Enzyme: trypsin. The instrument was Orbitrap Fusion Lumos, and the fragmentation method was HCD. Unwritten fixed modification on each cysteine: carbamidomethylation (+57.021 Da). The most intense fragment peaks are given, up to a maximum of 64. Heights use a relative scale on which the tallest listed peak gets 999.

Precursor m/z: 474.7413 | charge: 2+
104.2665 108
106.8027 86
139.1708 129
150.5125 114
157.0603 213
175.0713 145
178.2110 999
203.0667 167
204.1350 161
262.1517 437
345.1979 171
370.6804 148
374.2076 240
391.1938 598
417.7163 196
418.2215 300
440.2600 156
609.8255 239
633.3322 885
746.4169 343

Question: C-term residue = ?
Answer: Arginine (R).

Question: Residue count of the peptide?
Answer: The peptide has 7 residues.

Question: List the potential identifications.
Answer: SDIK(gg)ESR
Assignment confidence: almost certain

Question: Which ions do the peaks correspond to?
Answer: y2 = 262.1517, y3 = 391.1938, y4 = 633.3322, y5 = 746.4169, b2 = 203.0667, a2 = 175.0713